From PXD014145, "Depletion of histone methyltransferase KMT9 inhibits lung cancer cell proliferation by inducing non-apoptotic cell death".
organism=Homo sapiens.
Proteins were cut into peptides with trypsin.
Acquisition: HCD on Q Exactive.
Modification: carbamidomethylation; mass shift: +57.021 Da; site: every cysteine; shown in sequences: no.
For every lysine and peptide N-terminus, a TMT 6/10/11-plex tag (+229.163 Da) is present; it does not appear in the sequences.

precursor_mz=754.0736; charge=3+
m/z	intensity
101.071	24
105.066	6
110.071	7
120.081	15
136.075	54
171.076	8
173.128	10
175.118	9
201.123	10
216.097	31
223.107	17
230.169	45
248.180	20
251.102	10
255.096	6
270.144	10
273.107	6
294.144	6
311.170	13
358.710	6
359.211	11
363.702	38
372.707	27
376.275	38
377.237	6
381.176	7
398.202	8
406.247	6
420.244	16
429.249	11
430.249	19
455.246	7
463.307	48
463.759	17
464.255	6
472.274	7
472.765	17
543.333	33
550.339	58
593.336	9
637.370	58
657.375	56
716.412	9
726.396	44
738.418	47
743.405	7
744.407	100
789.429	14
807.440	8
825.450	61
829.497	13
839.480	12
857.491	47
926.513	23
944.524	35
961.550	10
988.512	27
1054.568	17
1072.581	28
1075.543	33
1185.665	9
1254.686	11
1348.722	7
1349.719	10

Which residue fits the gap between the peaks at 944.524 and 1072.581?
Delta = 128.057; match: glutamine (Q) (residue mass 128.059).

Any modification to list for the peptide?
None to report.

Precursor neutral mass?
2259.199 Da. Working: subtract the proton mass 1.00728 from the m/z, then multiply by 3.

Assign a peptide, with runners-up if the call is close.
EALNSLSQLSYSTSSSK
Conf.: 99%

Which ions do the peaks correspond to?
[(376.275, "y1+"), (463.307, "y2+"), (550.339, "y3+"), (637.370, "y4+"), (738.418, "y5+"), (825.450, "y6+"), (988.512, "y7+"), (1075.543, "y8+"), (359.211, "b1+"), (430.249, "b2+"), (543.333, "b3+"), (657.375, "b4+"), (744.407, "b5+"), (857.491, "b6+"), (944.524, "b7+"), (1072.581, "b8+"), (1185.665, "b9+"), (807.440, "y6-H2O+"), (726.396, "b5-H2O+"), (839.480, "b6-H2O+"), (926.513, "b7-H2O+"), (1054.568, "b8-H2O+"), (1254.686, "b10-H2O+"), (716.412, "a5+"), (829.497, "a6+"), (173.128, "internal SL-CO"), (201.123, "internal SL"), (216.097, "internal SQ"), (223.107, "internal SY-CO"), (251.102, "internal SY"), (101.071, "immonium Q"), (136.075, "immonium Y"), (230.169, "intact tag")]

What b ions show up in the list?
b1, b2, b3, b4, b5, b6, b7, b8 and b9.

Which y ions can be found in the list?
y1, y2, y3, y4, y5, y6, y7 and y8.

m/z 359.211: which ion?
The ion b1+ accounts for m/z 359.211: the first residue (E), charge 1+.